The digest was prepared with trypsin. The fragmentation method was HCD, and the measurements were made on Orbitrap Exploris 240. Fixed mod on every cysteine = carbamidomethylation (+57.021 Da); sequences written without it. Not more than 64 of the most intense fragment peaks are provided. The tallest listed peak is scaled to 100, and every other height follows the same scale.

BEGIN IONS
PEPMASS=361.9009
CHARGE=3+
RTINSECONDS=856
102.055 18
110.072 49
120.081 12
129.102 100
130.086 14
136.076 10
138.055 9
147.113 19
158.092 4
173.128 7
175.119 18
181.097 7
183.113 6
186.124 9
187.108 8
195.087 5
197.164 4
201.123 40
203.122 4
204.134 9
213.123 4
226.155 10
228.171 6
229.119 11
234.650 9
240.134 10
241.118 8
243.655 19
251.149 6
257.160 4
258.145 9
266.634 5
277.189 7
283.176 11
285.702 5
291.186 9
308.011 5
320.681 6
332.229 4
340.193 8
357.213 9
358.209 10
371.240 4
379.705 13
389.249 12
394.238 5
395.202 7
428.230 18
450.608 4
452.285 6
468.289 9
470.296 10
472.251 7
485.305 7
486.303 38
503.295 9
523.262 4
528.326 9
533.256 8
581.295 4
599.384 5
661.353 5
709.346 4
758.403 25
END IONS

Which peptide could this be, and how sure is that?
KEVKLPGKGK
Probability correct: 99%

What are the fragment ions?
[(102.06, "imm(E)"), (129.10, "y(1)-H2O"), (130.09, "y(1)-NH3"), (147.11, "y(1)"), (186.12, "y(2)-H2O"), (187.11, "y(2)-NH3"), (204.13, "y(2)"), (240.13, "b(2)-H2O"), (241.12, "b(2)-NH3"), (243.66, "y(5)²⁺"), (258.15, "b(2)"), (283.18, "int PGK"), (291.19, "b(5)-NH3²⁺"), (332.23, "y(3)"), (357.21, "b(3)"), (371.24, "y(4)-H2O"), (389.25, "y(4)"), (470.30, "int EVKL"), (485.31, "b(4)"), (486.30, "y(5)"), (599.38, "y(6)")]